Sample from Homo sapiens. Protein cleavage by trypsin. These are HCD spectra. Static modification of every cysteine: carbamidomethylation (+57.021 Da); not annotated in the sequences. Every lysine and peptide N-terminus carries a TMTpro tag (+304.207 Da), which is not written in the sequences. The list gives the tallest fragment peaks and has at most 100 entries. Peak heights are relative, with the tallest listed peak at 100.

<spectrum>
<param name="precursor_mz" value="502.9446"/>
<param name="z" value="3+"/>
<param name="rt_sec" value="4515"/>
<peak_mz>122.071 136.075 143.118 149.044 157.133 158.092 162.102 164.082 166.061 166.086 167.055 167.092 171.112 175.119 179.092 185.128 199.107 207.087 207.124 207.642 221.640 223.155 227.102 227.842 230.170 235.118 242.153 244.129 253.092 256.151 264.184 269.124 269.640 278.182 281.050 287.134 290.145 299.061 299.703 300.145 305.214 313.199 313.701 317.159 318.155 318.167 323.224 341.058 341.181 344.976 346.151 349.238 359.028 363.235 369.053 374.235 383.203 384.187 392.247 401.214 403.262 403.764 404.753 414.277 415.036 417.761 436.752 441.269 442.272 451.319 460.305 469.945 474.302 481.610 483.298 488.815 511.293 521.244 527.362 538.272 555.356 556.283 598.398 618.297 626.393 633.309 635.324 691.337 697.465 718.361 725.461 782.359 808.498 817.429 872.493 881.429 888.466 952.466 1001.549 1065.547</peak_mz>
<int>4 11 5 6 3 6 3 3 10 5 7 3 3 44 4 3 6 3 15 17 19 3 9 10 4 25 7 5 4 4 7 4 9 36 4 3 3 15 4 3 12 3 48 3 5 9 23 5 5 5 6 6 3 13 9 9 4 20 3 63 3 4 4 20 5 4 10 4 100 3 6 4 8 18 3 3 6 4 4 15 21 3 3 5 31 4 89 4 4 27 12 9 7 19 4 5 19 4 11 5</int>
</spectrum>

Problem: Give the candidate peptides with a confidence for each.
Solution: HLAVM(+15.99)PHPER (99%)

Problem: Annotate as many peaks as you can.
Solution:
143.118 internal AV-CO
157.133 internal LA-CO
158.092 y(1)-NH3
171.112 internal AV
175.119 y(1)
185.128 internal LA
199.107 internal PE-CO
207.124 internal PH-CO
221.640 b(1)++
227.102 internal PE
235.118 internal PH
269.640 y(4)++
278.182 b(2)++
287.134 y(2)-NH3
305.214 cleaved tag
313.701 b(3)++
318.167 y(5)++
363.235 b(4)++
383.203 y(3)-H2O
384.187 y(3)-NH3
401.214 y(3)
414.277 a(1)
436.752 b(5)++
442.272 b(1)
481.610 p-CH4SO+++
521.244 y(4)-NH3
527.362 a(2)
538.272 y(4)
555.356 b(2)
598.398 a(3)
618.297 y(5)-NH3
626.393 b(3)
635.324 y(5)
697.465 a(4)
718.361 y(6)-CH4SO
725.461 b(4)
782.359 y(6)
808.498 b(5)-CH4SO
817.429 y(7)-CH4SO
872.493 b(5)
881.429 y(7)
888.466 y(8)-CH4SO
952.466 y(8)
1001.549 y(9)-CH4SO
1065.547 y(9)

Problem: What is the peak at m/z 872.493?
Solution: That peak, m/z 872.493, is b(5): the first 5 residues (HLAVM), charge 1+.

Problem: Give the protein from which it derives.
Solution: Phosphoribosylformylglycinamidine synthase (PFAS, O15067), residues 1291 to 1300.

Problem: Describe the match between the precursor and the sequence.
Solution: The m/z calculates to 502.9439, so the error is +1.5 ppm.

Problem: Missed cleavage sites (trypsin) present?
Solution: Missed sites: 0.